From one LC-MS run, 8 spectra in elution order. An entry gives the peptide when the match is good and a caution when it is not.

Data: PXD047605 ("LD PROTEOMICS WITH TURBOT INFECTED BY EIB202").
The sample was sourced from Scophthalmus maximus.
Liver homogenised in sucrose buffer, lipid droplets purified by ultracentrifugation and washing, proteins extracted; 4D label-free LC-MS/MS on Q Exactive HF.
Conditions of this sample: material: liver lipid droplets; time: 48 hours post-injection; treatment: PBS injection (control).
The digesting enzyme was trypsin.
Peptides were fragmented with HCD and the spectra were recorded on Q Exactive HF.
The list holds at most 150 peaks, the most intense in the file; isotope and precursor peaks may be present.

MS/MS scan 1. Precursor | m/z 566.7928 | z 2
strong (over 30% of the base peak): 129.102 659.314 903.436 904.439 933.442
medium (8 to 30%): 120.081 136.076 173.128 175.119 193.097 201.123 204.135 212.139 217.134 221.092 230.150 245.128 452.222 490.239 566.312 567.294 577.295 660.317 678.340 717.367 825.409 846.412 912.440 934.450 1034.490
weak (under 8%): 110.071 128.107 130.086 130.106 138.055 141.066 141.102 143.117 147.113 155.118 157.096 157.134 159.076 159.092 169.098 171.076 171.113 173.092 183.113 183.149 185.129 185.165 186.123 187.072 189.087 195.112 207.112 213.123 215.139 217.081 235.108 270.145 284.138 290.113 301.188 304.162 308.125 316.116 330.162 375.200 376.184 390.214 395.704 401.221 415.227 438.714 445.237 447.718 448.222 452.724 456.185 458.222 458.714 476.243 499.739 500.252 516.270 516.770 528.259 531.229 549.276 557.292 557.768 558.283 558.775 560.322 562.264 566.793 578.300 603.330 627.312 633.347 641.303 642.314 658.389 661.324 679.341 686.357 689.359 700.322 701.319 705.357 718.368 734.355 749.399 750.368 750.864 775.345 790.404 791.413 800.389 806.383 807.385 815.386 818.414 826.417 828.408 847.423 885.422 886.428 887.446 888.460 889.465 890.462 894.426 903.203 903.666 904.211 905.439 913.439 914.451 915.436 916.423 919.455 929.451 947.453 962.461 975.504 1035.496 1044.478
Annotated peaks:
147.113 y(1) +K
204.135 y(2) +G
376.184 y(4) +GD
562.264 y(5) +W
659.314 y(6) +P
330.162 y(6)^2
806.383 y(7) +F
903.436 y(8) +P
452.222 y(8)^2
516.270 y(9)^2 +K
230.150 b(2) +TK
929.451 b(8)
129.102 y(1)-18
130.086 y(1)-17
186.123 y(2)-18
641.303 y(6)-18
885.422 y(8)-18
212.139 b(2)-18
213.123 b(2)-17
558.283 precursor-17^2
566.793 precursor^2
456.185 internal-PWGD
528.259 internal-PFPW
120.081 immonium F
159.092 immonium W
130.106 y(1)-18 isotope
452.724 y(8)^2 isotope
516.770 y(9)^2 isotope
660.317 y(6) isotope
661.324 y(6) 2nd isotope
807.385 y(7) isotope
886.428 y(8)-18 isotope
904.439 y(8) isotope
905.439 y(8) 2nd isotope
Suggested sequence: TKPFPWGDGK 0.99
Calculated mass: 1131.5713 Da | Mass error: -0.2 ppm | Precursor neutral mass: 1131.571 Da

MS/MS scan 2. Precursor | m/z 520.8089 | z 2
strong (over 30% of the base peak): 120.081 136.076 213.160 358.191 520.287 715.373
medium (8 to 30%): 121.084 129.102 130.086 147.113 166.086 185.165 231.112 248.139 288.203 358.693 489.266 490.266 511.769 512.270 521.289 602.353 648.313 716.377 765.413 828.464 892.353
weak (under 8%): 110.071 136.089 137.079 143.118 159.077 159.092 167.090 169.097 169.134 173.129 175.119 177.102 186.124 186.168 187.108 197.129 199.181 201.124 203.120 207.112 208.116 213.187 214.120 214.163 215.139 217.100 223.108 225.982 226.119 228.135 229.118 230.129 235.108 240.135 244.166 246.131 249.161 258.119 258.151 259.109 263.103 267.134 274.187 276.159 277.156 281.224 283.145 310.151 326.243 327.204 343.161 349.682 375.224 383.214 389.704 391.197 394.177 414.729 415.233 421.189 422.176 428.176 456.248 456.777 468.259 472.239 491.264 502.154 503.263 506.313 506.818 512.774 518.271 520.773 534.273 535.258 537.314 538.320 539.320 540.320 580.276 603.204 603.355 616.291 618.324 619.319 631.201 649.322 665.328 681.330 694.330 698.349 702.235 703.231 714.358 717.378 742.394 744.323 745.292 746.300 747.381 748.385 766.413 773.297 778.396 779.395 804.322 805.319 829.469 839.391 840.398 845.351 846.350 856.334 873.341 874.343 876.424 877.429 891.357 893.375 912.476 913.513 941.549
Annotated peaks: -
Suggested sequence: no reliable match
Precursor neutral mass: 1039.603 Da
Several fragments fit a peptide of similar m/z: QFYINVEK (2+, m/z 520.77): y(1) 147.113, y(3) 375.224, y(4) 489.266, y(5) 602.353, y(6) 765.413, y(7) 912.476

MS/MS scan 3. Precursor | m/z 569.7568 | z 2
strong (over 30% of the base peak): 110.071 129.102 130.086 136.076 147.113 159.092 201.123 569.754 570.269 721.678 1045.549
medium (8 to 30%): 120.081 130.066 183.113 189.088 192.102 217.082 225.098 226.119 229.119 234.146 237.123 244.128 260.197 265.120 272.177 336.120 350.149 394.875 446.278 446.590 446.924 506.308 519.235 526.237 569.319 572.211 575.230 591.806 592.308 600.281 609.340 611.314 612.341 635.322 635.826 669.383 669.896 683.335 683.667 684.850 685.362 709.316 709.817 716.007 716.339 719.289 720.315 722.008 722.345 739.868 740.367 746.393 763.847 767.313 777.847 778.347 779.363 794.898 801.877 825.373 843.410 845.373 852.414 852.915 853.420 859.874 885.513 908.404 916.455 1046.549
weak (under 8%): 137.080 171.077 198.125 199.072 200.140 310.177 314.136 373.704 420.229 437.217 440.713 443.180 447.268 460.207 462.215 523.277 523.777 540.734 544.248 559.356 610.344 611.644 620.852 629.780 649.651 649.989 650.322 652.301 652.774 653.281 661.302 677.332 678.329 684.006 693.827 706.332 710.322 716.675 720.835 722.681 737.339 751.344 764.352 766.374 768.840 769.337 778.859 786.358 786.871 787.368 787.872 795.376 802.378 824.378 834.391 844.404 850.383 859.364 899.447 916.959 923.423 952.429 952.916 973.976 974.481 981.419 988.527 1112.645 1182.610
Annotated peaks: -
Suggested sequence: unassigned
Precursor neutral mass: 1137.499 Da
Several fragments fit a peptide of similar m/z: IDTDKDGYVSHGELHYWIK (4+, m/z 569.78): y(1) 147.113, b(2) 229.119, y(2) 260.197, y(3) 446.278, y(4) 609.340, y(5) 746.393, b(8) 908.404, y(7) 988.527, y(8) 1045.549, y(9) 1182.610

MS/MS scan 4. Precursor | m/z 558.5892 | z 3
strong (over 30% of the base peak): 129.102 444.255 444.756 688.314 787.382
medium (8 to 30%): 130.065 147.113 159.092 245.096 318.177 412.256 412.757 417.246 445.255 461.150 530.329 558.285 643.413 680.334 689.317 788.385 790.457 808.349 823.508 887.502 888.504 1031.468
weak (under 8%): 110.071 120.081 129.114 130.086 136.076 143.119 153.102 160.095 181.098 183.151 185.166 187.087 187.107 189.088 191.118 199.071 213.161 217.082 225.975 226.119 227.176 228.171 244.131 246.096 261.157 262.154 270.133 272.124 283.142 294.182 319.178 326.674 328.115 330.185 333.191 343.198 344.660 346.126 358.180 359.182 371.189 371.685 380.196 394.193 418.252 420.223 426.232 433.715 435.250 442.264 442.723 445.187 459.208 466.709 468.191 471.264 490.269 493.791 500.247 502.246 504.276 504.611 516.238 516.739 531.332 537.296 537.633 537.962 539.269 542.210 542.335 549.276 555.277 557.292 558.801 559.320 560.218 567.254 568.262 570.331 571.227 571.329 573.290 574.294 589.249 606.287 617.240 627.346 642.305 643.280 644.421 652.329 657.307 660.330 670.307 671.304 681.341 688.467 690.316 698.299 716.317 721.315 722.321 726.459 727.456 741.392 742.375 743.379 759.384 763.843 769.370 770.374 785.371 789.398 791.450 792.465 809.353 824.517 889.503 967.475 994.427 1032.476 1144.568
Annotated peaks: -
Suggested sequence: not identified
Precursor neutral mass: 1672.746 Da
Several fragments fit a peptide of similar m/z: VKDTEDVPM[Oxidation]ILVGNK (3+, m/z 558.63): y(1) 147.113, b(2) 228.171, y(2) 261.157, y(3) 318.177, b(3) 343.198, y(4) 417.246, y(5) 530.329, b(5) 573.290, y(6) 643.413, b(6) 688.314, b(7) 787.382, y(8) 887.502, b(9) 1031.468

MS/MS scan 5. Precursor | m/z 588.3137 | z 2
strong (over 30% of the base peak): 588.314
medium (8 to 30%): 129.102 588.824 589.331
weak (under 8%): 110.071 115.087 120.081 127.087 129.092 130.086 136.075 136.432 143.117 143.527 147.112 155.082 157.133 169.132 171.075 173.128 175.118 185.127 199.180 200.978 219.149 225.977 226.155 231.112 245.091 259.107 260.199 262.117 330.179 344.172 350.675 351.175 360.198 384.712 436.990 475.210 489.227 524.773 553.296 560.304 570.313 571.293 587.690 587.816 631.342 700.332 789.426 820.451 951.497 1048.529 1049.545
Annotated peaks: -
Suggested sequence: unassigned
Precursor neutral mass: 1174.613 Da

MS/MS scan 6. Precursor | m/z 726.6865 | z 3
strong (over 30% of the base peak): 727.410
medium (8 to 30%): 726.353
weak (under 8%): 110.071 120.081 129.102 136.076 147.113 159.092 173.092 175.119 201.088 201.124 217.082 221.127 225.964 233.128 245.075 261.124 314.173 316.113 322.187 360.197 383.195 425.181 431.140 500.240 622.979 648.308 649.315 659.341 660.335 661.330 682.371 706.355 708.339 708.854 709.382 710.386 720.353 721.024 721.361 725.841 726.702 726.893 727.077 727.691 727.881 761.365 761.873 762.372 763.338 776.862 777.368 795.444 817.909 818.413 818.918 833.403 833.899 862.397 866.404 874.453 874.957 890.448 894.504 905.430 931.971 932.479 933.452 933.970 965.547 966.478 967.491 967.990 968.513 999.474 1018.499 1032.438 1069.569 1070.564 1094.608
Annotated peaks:
175.119 y(1) +R
1069.569 y(10)
661.330 y(12)^2 +DH
761.365 y(14)^2 +AE
817.909 y(15)^2 +L
874.453 y(16)^2 +L
931.971 y(17)^2 +D
967.491 y(18)^2 +A
245.075 b(2) +DE
316.113 b(3) +A
431.140 b(4) +D
217.082 a(2)
314.173 internal-LAE
110.071 immonium H
761.873 y(14)^2 isotope
762.372 y(14)^2 2nd isotope
818.413 y(15)^2 isotope
818.918 y(15)^2 2nd isotope
874.957 y(16)^2 isotope
932.479 y(17)^2 isotope
967.990 y(18)^2 isotope
1070.564 y(10) isotope
Suggested sequence: DEADLLAEDHPENAADILAR 0.90
Calculated mass: 2177.0237 Da | Mass error: +6.4 ppm | Protein's organism: Scophthalmus maximus | Precursor neutral mass: 2177.038 Da

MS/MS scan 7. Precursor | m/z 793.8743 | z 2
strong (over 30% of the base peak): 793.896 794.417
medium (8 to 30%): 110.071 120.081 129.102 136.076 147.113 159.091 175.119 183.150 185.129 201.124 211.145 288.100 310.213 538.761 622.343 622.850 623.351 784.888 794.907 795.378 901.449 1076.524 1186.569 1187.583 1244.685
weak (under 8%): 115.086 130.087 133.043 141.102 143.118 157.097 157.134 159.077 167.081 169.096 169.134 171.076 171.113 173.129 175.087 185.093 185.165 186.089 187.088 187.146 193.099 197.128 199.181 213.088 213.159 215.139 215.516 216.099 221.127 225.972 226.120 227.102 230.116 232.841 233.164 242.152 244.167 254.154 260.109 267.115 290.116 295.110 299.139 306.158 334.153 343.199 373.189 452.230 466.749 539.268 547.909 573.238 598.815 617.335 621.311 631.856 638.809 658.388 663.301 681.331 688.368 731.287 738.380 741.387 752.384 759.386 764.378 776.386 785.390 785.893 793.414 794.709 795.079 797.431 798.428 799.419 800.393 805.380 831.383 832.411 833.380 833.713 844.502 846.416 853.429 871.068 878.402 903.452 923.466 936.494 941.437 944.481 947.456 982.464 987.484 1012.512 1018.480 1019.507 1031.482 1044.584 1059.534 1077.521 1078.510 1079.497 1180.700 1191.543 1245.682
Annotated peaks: -
Suggested sequence: not identified
Precursor neutral mass: 1585.734 Da

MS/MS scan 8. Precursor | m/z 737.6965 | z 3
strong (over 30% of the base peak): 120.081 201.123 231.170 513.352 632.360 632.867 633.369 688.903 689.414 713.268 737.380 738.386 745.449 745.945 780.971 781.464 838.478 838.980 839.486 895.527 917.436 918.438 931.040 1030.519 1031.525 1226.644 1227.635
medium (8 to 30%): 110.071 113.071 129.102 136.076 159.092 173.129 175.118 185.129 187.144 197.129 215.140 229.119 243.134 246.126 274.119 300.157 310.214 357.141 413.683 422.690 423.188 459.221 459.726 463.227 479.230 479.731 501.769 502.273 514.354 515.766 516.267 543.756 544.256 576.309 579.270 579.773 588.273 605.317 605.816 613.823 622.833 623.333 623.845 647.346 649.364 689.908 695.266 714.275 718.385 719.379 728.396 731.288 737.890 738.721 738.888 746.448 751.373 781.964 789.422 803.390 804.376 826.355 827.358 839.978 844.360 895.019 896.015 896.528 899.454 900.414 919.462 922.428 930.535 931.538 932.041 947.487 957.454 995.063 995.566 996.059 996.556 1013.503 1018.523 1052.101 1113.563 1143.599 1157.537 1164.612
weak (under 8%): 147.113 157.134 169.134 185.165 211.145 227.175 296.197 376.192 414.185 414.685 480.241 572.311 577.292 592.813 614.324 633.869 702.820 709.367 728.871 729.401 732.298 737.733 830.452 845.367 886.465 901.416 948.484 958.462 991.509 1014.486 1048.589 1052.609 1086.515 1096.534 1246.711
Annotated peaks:
175.118 y(1) +R
376.192 y(3) +SN
463.227 y(4) +S
576.309 y(5) +L
647.346 y(6) +A
718.385 y(7) +A
789.422 y(8) +A
947.487 y(10) +SA
1018.523 y(11) +A
274.119 b(2) +SW
803.390 y(17)-17^2
246.126 a(2)
120.081 immonium F
159.092 immonium W
948.484 y(10) isotope
Suggested sequence: SWDSLAEAFSVASAAAALSSNR 0.90
Calculated mass: 2210.0604 Da | Mass error: +3.3 ppm | Precursor neutral mass: 2210.068 Da